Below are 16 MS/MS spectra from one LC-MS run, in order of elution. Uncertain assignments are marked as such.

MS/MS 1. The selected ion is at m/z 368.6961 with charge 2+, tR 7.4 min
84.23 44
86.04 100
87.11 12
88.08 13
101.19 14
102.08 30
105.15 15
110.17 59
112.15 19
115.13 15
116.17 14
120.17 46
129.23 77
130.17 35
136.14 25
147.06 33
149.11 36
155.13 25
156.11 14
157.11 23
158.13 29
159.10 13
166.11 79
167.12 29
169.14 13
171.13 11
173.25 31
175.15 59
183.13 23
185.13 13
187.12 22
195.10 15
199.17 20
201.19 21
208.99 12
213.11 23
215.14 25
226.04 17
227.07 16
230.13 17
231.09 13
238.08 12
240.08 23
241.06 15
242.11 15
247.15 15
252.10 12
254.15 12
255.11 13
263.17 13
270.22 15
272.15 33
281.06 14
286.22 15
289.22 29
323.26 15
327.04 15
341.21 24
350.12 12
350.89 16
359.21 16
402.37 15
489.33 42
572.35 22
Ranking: unidentified

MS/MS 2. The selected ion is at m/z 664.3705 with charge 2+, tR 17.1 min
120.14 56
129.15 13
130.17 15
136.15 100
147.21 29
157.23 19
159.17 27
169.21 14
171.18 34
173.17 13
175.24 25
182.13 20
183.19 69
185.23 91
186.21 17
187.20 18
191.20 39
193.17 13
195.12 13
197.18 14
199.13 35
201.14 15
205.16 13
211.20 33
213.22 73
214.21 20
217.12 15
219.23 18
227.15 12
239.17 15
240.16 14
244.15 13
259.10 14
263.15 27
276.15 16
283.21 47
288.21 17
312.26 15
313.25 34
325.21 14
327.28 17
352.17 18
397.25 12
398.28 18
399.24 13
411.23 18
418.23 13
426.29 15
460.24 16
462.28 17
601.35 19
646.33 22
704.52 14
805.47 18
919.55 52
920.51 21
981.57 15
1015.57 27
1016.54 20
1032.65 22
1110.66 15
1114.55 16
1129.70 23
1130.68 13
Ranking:
#1 VVPLNTSNQSLR (prob. 90%)
Explained peaks: 919.55: y8; 199.13: b2; 171.18: a2; 1015.57: y9-17; 175.24: y1; 1129.70: y10; 1032.65: y9; 920.51: y8 iso1; 1016.54: y9-17 iso1; 157.23: y1-18; 805.47: y7; 288.21: y2; 704.52: y6; 1130.68: y10 iso1

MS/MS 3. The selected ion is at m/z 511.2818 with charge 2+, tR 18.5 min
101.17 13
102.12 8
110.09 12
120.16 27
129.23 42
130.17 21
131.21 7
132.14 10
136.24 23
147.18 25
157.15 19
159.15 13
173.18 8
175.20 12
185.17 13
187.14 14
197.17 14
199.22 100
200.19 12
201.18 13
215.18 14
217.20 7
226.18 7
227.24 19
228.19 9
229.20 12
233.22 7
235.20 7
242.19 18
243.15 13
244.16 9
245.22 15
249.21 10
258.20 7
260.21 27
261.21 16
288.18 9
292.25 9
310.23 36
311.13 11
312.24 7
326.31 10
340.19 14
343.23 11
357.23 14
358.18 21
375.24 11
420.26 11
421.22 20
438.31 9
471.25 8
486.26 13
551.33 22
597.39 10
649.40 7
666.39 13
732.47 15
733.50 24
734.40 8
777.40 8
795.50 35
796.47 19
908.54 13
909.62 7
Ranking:
#1 IIEDLQYK (prob. 99%)
Explained peaks: 199.22: a2; 129.23: y1-18; 310.23: y2; 795.50: y6; 147.18: y1; 136.24: imm(Y); 551.33: y4; 421.22: y3-17; 227.24: b2; 796.47: y6 iso1; 908.54: y7; 666.39: y5; 420.26: y3-18; 438.31: y3; 292.25: y2-18; 777.40: y6-18; 471.25: b4; 649.40: y5-17; 909.62: y7 iso1

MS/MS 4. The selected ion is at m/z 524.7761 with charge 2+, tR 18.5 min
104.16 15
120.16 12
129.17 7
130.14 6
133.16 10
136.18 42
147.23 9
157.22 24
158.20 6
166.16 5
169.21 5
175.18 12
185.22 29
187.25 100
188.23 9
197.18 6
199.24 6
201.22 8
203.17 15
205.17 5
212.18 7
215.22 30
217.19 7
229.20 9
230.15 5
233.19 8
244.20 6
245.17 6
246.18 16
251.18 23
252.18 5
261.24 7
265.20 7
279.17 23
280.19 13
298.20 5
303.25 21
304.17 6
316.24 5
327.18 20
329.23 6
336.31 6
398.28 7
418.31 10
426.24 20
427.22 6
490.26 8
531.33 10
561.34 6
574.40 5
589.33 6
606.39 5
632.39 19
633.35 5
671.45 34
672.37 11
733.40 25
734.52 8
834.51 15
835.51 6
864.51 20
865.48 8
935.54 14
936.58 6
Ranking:
#1 IAMTTLDAGR (prob. 99%)
Explained peaks: 215.22: y2-17; 185.22: b2; 733.40: y7; 157.22: a2 or y1-18; 303.25: y3; 864.51: y8; 632.39: y6; 104.16: imm(M); 935.54: y9; 175.18: y1; 418.31: y4; 531.33: y5; 865.48: y8 iso1; 734.52: y7 iso1; 936.58: y9 iso1; 316.24: b3; 633.35: y6 iso1; 298.20: b3-18

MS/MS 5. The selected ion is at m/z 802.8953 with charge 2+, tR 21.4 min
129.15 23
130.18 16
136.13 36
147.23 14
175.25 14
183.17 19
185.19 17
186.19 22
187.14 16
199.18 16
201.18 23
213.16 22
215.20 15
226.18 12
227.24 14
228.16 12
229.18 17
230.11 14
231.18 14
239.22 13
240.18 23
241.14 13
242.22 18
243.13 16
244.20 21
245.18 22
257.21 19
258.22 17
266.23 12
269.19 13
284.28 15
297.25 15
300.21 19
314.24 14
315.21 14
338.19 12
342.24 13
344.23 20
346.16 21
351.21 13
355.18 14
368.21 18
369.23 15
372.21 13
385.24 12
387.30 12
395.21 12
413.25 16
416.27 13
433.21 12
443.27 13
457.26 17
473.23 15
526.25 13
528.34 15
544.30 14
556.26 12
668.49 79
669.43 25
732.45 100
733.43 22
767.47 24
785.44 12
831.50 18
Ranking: no peptide assigned

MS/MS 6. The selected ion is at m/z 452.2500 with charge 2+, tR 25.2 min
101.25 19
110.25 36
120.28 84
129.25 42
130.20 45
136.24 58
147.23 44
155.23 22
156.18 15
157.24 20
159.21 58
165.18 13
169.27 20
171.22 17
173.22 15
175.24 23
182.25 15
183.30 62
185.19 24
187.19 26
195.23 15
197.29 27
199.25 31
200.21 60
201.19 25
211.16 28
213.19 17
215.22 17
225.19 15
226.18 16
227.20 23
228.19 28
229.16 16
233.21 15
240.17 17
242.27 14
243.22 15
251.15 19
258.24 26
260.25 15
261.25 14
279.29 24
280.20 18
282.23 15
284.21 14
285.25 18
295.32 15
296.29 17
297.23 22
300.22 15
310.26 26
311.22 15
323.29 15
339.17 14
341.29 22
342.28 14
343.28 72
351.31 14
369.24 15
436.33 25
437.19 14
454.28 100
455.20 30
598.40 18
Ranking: no reliable match

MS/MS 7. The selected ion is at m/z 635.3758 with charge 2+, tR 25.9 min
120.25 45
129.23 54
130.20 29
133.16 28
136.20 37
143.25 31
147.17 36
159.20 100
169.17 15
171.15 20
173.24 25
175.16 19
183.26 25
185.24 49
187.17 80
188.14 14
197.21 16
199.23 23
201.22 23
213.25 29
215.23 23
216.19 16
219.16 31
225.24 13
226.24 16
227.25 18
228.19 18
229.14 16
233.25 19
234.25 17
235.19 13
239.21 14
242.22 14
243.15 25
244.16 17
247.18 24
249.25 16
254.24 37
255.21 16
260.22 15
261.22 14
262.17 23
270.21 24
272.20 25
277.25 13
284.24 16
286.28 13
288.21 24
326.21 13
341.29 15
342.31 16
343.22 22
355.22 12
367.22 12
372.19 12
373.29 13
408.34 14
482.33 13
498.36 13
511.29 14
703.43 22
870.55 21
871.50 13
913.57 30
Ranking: none found

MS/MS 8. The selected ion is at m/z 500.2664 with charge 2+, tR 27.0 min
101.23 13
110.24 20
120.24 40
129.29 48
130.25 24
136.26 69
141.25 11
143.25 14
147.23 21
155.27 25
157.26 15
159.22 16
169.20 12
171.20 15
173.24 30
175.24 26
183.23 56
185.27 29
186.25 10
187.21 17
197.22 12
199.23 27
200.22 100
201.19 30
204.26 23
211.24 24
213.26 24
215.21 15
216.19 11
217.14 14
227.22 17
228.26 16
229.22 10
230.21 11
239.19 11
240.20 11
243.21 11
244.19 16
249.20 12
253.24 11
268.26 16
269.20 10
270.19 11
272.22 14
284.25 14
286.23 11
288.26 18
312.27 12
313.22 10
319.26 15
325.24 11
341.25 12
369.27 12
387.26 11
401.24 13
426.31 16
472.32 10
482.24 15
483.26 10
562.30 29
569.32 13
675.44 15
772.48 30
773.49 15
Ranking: unassigned

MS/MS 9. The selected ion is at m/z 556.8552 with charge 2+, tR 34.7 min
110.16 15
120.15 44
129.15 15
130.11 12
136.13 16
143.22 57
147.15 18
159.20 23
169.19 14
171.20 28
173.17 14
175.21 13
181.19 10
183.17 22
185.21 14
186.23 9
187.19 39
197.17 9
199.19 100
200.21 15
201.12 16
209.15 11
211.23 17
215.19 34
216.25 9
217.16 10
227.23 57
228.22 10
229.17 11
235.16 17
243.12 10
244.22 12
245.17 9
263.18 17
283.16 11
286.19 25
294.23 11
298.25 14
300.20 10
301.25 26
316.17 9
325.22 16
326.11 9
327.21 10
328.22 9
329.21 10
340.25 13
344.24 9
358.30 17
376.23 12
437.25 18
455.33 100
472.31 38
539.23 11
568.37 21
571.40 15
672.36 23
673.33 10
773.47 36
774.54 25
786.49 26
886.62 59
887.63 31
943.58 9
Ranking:
#1 IIITTVPSLR (prob. 95%)
Explained peaks: 199.19: a2; 886.62: y8; 227.23: b2; 472.31: y4; 773.47: y7; 887.63: y8 iso1; 286.19: y5(2+); 672.36: y6; 571.40: y5; 340.25: b3; 175.21: y1; 209.15: b2-18; 673.33: y6 iso1

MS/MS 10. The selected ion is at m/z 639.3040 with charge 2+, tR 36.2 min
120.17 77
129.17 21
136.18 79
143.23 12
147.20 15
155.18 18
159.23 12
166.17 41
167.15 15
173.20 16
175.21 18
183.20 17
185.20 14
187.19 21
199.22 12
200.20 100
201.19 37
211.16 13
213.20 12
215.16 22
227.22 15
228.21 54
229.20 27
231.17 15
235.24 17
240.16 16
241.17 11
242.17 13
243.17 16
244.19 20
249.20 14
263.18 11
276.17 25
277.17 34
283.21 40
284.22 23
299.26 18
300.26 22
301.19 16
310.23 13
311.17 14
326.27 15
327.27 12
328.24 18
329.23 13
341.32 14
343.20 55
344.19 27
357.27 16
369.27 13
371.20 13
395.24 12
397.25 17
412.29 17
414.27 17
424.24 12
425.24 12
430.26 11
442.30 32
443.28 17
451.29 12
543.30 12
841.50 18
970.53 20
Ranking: none found

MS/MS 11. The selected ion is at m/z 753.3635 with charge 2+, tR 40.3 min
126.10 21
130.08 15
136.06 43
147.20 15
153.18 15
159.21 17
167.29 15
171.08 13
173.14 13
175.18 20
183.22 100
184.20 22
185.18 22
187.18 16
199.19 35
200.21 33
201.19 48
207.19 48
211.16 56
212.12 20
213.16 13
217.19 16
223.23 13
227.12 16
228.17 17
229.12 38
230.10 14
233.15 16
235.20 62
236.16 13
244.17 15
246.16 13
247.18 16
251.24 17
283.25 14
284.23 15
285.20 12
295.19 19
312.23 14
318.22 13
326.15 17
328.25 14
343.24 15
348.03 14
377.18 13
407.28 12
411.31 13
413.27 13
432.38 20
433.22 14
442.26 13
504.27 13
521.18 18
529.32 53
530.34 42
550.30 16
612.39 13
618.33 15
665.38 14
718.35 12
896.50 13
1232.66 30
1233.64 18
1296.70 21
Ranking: none found

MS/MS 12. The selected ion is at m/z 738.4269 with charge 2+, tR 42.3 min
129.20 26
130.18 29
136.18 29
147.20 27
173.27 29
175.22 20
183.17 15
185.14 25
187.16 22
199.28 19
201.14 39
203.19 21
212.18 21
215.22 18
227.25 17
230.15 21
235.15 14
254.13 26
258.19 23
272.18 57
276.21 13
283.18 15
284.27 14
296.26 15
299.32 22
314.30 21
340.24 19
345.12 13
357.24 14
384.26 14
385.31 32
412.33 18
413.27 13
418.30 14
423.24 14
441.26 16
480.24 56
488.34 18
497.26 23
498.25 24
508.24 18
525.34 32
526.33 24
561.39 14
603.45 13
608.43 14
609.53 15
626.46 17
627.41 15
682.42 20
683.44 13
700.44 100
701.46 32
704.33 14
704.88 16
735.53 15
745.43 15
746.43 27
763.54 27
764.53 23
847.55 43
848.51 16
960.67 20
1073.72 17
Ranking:
#1 TTSILLFPGQGTIK (prob. 99%)
Explained peaks: 700.44: y7; 272.18: b3-18; 847.55: y8; 385.31: b4-18; 701.46: y7 iso1; 130.18: y1-17; 147.20: y1; 129.20: y1-18; 185.14: b2-18; 498.25: b5-18; 203.19: b2; 175.22: a2; 682.42: y7-18; 960.67: y9; 488.34: a5; 1073.72: y10; 848.51: y8 iso1; 418.30: y4; 603.45: y6

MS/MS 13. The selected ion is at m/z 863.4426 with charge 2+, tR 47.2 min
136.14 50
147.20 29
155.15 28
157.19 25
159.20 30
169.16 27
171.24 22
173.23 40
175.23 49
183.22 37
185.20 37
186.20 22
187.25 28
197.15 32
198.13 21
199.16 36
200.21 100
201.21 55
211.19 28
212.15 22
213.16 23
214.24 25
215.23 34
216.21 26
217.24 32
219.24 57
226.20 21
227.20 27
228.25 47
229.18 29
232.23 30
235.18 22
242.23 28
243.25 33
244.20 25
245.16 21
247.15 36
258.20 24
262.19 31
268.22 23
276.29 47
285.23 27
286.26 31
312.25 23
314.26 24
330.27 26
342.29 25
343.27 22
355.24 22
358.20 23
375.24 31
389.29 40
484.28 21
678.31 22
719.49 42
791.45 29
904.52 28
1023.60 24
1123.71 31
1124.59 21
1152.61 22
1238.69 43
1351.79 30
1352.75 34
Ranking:
#1 VFQLDTSTDAFNVLR (prob. 95%)
Explained peaks: 219.24: a2; 175.23: y1; 1238.69: y11; 719.49: y6; 247.15: b2; 1123.71: y10; 375.24: b3; 1351.79: y12; 791.45: b7; 157.19: y1-18; 358.20: b3-17; 1124.59: y10 iso1; 484.28: y4-17

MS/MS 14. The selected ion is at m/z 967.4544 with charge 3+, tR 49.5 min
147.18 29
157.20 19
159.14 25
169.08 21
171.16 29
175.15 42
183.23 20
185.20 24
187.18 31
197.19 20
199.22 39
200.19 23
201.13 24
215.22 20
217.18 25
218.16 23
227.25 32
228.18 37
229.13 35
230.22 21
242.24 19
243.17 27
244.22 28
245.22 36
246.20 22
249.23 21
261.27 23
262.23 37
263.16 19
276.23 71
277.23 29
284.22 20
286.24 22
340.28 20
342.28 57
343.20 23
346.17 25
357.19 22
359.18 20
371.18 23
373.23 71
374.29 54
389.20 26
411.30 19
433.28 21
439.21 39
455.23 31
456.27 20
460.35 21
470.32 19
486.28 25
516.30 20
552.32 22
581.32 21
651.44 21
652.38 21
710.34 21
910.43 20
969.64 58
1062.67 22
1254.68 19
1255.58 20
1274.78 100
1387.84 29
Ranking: unassigned

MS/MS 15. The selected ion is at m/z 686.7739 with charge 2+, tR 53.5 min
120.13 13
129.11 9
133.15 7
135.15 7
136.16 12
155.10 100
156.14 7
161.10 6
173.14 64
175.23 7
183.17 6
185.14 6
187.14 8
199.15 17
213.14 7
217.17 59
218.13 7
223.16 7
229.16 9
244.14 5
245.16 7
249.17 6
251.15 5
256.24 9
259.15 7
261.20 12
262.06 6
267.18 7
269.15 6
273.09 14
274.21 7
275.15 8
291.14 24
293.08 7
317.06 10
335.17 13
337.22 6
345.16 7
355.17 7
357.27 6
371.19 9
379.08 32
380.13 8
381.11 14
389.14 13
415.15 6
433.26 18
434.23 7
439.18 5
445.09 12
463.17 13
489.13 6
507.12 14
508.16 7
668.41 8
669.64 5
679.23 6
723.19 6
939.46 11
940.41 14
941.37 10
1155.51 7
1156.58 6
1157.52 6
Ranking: no peptide assigned

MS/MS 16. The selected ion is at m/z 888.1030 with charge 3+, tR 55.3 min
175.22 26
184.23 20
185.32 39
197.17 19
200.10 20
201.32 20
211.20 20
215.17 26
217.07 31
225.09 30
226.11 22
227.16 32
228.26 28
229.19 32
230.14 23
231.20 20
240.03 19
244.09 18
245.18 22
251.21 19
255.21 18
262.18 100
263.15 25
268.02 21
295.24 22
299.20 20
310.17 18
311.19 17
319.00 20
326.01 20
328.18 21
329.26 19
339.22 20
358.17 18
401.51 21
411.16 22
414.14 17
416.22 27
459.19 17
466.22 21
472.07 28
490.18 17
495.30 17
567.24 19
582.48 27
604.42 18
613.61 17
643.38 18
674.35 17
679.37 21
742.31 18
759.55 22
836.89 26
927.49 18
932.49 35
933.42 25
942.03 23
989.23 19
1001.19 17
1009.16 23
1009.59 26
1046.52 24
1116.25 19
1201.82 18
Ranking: unassigned

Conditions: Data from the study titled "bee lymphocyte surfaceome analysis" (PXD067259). Derived from Apis mellifera. Sample conditions: material: hemocytes; extract: cell-surface tryptic shaving peptides. Protein digestion was performed with trypsin. Acquisition: HCD on Orbitrap Exploris 240. Fragments were measured at unit resolution, so match them within 0.5 m/z.